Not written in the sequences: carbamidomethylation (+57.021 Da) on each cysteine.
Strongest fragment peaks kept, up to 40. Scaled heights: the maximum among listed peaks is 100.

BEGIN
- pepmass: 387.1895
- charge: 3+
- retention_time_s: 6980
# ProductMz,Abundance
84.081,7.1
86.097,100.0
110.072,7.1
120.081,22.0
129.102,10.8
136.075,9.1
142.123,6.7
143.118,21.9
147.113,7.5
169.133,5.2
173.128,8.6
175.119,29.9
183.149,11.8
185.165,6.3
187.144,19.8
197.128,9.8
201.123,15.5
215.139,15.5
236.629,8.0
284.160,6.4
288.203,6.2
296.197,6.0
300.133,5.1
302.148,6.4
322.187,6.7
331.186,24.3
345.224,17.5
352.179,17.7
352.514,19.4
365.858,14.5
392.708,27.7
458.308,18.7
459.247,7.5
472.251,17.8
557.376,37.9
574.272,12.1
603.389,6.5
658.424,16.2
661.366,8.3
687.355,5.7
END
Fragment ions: y1 +R (175.12), y2 +F (322.19), y3 +H (459.25), y4 +D (574.27), y5 +I (687.36), y6²⁺ +P (392.71), parent-CH4SO³⁺ (365.86), immonium L/I (86.10), immonium H (110.07), immonium F (120.08)
Suggested sequence: M[Oxidation]DLPIDHFR
ID confidence: 99%
Mods: oxidation on M1
Monoisotopic mass: 1158.5492 Da
Mass error: -2.2 ppm
Share of listed intensity explained: 38%
Bonds covered: 6 of 8
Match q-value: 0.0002
Precursor neutral mass: 1158.547 Da
Stretches of unproven order: M1-L3

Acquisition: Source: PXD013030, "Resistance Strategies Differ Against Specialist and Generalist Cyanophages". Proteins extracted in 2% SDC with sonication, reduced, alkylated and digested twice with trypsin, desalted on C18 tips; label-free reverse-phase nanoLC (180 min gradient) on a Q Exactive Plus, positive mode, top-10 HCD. Experimental condition: organism: Synechococcus; treatment: cyanophage infection. Digestion of the proteins employed trypsin. Frag. method: HCD.